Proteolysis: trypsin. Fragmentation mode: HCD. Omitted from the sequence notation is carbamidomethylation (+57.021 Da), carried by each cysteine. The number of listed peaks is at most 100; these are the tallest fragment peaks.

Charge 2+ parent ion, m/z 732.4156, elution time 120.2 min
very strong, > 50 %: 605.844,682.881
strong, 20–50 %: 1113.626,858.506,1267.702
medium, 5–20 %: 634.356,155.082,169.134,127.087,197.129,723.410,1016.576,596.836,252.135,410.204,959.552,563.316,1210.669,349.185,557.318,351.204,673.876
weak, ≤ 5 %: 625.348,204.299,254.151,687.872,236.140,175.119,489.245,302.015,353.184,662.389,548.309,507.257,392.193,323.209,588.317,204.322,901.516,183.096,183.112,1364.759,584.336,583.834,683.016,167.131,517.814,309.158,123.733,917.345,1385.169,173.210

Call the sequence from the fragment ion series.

Charge 2+ and m/z 732.4156 put the neutral mass of the precursor at 1462.817 Da.

Take water plus a proton (19.018) as the start and read the y series from the C-terminus:
y1 175.119: +156.101 = R
y3 349.185: +174.066 = tentatively S + S
y5 563.316: +214.131 = a gap consistent with L/I + T
y6 662.389: +99.073 = V
y8 858.506: +196.117 = a gap consistent with P + V
y9 959.552: +101.046 = T
y10 1016.576: +57.024 = G
y11 1113.626: +97.050 = P
y13 1267.702: +154.076 = a gap consistent with G + P
y14 1364.759: +97.057 = P
From: last y ion; to: whole peptide (MH+); difference: 99.06 = V

b ladder, read from the N-terminal end, beginning with a proton (1.007):
b2 197.129: +196.122 = a gap consistent with P + V
b3 254.151: +57.022 = G
b4 351.204: +97.053 = P
b 901.516: +550.312 = an open gap

That gives VPGPPGT[196.117 Da]V[214.131 Da][174.066 Da]R; these steps do not settle the rest.

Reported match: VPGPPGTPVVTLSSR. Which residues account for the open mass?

PV accounts for the 196.117 gap (calc. 196.121).
TL accounts for the 214.131 gap (calc. 214.132).
SS accounts for the 174.066 gap (calc. 174.064).
Total: 1462.814 Da calculated, 1462.817 Da from the precursor.

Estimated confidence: high, 99%
Peak identities: y1+ at 175.119, y3+ at 349.185, y5+ at 563.316, y6+ at 662.389, y8+ at 858.506, y9+ at 959.552, y10+ at 1016.576, y11+ at 1113.626, y11++ at 557.318, y12++ at 605.844, y13+ at 1267.702, y13++ at 634.356, y14+ at 1364.759, y14++ at 682.881, b2+ at 197.129, b3+ at 254.151, b4+ at 351.204, b10+ at 901.516, y11-H2O++ at 548.309, y12-H2O++ at 596.836, y13-H2O++ at 625.348, y14-H2O++ at 673.876, b3-H2O+ at 236.140, b7-H2O+ at 588.317, a2+ at 169.134, a4+ at 323.209, precursor-H2O++ at 723.410, PG-CO internal at 127.087, PG internal at 155.082, PGP internal at 252.135, GPPG internal at 309.158, PPGT internal at 353.184, PGPPGT internal at 507.257